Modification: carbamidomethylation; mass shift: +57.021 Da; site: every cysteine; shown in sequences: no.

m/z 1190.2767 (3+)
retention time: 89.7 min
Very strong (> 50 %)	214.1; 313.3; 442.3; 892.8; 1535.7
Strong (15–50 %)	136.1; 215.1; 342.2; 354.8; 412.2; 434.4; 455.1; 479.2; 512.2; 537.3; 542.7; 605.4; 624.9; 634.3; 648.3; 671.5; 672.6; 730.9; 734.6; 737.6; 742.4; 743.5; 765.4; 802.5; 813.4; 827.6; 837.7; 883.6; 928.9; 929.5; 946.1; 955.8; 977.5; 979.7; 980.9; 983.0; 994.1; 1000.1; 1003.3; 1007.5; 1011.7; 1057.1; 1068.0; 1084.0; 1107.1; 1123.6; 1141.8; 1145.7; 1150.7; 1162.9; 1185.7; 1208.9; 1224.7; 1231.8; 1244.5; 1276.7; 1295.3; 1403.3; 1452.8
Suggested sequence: VNVVSPGYVVTEGTHTAGIAGSEMEAGLVAQTPLGR isolated at M+1
Reliability: medium
Measured neutral mass: 3567.808 Da (M+1 peak)
Annotation:
b2: 214.1
y31++: 1535.7
b3: 313.3
y4: 442.3
y6: 671.5
y7: 742.4
y22++: 1084.0
y19++: 928.9
y10: 1011.7
b20++: 977.5
y7 isotope: 743.5
b4: 412.2
imm(Y): 136.1
y20-H2O++: 955.8
y24++: 1162.9
y6 isotope: 672.6

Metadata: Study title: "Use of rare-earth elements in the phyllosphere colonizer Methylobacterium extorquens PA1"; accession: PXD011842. The specimen is from Methylorubrum extorquens PA1. Sample conditions: strain: PA1; material: bacterial cells. Digestion protease: trypsin. Run on Orbitrap Fusion, fragmented with HCD. Expect fragment mass errors of up to 0.5 m/z.